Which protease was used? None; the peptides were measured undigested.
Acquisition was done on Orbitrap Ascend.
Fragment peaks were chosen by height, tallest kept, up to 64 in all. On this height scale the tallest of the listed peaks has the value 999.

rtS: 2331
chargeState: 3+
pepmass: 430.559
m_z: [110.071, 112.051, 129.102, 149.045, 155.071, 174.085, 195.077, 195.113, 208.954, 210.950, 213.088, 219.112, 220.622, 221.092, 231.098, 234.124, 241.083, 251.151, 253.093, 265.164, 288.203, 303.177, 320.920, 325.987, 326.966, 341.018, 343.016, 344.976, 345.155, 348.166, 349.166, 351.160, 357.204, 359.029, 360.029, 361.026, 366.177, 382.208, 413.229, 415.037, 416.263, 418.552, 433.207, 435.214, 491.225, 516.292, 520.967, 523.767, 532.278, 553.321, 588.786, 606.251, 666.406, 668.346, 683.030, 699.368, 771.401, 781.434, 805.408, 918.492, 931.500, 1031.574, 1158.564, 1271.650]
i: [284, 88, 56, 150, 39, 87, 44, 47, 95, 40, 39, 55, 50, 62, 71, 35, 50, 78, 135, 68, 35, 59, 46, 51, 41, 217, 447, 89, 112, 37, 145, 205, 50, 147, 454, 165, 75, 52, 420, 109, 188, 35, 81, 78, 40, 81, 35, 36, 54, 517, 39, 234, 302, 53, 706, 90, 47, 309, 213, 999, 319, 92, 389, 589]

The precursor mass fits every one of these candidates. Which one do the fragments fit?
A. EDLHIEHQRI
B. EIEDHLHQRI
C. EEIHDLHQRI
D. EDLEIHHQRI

Best fit: C
In terms of matched b and y ions, the counts are 4 for A, 6 for B, 9 for C and 4 for D.

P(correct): 99%
Peak identities: 110.071 [immonium H], 231.098 [a2], 241.083 [b2-H2O], 288.203 [y2], 366.177 [internal-IHD], 416.263 [y3], 491.225 [b4-H2O], 516.292 [y8++], 553.321 [y4], 606.251 [b5-H2O], 666.406 [y5], 781.434 [y6], 918.492 [y7], 1031.574 [y8], 1158.564 [b9]